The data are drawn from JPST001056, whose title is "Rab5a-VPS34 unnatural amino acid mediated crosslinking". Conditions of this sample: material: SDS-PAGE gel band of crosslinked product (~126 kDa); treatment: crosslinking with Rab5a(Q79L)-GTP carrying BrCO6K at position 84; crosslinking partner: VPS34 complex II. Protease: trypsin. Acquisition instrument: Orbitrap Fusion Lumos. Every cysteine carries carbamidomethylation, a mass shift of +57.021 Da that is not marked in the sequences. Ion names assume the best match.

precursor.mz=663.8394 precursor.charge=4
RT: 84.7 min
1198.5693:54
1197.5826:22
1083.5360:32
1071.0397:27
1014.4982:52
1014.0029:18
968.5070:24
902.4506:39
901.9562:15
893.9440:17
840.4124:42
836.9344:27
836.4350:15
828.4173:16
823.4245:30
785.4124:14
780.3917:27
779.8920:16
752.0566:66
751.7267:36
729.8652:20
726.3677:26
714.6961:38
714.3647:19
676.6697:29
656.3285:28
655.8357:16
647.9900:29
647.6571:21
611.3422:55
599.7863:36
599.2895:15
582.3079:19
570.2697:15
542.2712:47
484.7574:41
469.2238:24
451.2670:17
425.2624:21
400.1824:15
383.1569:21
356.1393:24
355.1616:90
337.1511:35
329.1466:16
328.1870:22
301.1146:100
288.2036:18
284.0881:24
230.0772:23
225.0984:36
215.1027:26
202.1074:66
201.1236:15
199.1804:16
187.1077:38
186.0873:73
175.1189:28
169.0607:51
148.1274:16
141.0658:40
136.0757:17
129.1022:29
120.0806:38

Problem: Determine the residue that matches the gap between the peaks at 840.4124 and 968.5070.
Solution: Spacing 128.0946 -> lysine (K), residue mass 128.0950.

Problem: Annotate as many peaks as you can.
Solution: 175.12 = y1, 288.20 = y2, 425.26 = y3, 611.34 = y4, 726.37 = y5, 840.41 = y6, 968.51 = y7, 484.76 = y7²⁺, 1083.54 = y8, 542.27 = y8²⁺, 1197.58 = y9, 599.29 = y9²⁺, 655.84 = y10²⁺, 779.89 = y12²⁺, 836.44 = y13²⁺, 901.96 = y14²⁺, 1014.00 = y16²⁺, 751.73 = y18³⁺, 186.09 = b2, 301.11 = b3, 400.18 = b4, 785.41 = b14²⁺, 169.06 = b2-NH3, 284.09 = b3-NH3, 383.16 = b4-NH3, 187.11 = internal-DV-CO, 201.12 = internal-LS, 215.10 = internal-DV, 225.10 = internal-SH, 230.08 = internal-ND, 328.19 = internal-DVL, 329.15 = internal-NDV, 356.14 = internal-SHM, 451.27 = internal-LLSH, 469.22 = internal-LSHM, 120.08 = imm F, 752.06 = y18³⁺ 13C, 780.39 = y12²⁺ 13C, 836.93 = y13²⁺ 13C

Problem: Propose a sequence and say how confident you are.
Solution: ANDVLLSHMITFLNDKNDWHLR
How sure: near certain, 99%
Alternative assignments: n/a

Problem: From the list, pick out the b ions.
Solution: b2, b3, b4 and b14.

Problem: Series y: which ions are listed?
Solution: y1, y2, y3, y4, y5, y6, y7, y8, y9, y10, y12, y13, y14, y16 and y18.

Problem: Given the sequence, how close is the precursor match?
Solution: Calculated m/z: 663.8392; error: +0.2 ppm.